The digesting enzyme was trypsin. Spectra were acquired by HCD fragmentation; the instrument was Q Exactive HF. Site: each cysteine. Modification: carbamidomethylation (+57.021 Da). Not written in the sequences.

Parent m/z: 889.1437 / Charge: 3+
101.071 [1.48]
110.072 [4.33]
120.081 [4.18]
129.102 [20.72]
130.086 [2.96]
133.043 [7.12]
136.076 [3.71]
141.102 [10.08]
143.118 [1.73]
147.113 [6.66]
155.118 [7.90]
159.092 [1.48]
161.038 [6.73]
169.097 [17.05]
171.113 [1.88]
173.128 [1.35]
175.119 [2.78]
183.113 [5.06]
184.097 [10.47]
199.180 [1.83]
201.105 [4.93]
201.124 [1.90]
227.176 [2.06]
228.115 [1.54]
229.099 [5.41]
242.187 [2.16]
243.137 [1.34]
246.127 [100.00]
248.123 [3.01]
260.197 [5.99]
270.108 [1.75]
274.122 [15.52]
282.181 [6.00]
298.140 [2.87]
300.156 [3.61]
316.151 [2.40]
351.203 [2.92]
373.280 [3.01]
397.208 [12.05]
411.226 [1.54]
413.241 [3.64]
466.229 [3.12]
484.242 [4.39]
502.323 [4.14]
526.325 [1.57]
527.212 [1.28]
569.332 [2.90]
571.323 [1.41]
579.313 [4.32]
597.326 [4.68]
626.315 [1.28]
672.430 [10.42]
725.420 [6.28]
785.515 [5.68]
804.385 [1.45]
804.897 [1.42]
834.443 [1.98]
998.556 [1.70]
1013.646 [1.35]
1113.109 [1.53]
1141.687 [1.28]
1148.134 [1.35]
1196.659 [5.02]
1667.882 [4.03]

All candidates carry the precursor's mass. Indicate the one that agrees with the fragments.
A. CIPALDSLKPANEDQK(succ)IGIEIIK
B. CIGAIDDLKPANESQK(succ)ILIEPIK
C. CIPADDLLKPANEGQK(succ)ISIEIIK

A, i.e. CIPALDSLKPANEDQK(succ)IGIEIIK. b and y ions matched: 13 for A, 4 for B and 7 for C.

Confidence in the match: 0.99
Ions assigned: Imm-Q (101.071), y1-H2O (129.102), y1-NH3 (130.086), a1 (133.043), PA-CO internal (141.102), IG-CO internal (143.118), y1 (147.113), PA internal (169.097), IG internal (171.113), SL-CO internal (173.128), SL-H2O internal (183.113), II-CO internal (199.180), SL internal (201.124), II internal (227.176), y2-H2O (242.187), a2 (246.127), y2 (260.197), b2 (274.122), IPA internal (282.181), LDS-H2O internal (298.140), ALD internal (300.156), LDS internal (316.151), y3 (373.280), PALD internal (397.208), IGIE internal (413.241), PALDS internal (484.242), y4 (502.323), PANED internal (527.212), PALDSL internal (597.326), y6 (672.430), y7 (785.515), y14(2+) (834.443), y17(2+) (998.556), y9 (1141.687), y20(2+) (1148.134), y21(2+) (1196.659), y14 (1667.882)